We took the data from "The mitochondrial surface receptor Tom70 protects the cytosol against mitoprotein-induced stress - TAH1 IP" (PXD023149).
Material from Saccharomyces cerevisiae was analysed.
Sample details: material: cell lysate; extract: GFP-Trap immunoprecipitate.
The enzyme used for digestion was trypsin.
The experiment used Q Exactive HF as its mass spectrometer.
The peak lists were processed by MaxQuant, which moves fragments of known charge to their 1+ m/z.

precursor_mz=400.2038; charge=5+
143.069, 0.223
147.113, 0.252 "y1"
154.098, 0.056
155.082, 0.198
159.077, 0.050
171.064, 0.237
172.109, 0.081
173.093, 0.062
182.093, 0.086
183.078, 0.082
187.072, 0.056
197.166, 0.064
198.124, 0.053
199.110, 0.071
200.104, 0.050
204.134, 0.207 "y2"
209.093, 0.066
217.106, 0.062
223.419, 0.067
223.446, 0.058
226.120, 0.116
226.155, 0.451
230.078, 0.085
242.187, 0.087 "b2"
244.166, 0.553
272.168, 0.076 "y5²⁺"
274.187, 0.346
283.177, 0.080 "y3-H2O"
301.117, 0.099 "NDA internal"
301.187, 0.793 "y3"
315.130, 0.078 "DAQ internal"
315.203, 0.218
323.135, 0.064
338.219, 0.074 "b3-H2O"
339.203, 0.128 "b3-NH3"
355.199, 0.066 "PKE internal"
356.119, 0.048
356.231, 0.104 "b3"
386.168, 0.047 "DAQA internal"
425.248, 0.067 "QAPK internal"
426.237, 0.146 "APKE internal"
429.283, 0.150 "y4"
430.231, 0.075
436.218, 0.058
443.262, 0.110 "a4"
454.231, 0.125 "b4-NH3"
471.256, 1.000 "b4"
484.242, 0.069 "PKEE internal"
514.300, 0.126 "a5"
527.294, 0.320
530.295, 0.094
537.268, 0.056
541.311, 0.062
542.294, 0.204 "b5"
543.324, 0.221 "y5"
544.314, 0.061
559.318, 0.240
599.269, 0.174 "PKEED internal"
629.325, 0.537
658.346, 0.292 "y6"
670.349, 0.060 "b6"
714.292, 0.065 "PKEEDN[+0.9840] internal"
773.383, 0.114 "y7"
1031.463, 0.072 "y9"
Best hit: KLNDAQAPKEEDN[+0.9840]NKPGK, 90%; else KLNDAQAPKEEDNN[+0.9840]KPGK, 10%
PTMs: deamidation on N13 | Elemental formula: C83H137N25O32 | Calculated monoisotopic mass: 1995.9861 Da | Mass error: -1.8 ppm | Bonds covered: 13 of 17 | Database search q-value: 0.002 | Taxon: Staphylococcus aureus | Neutral mass: 1995.983 Da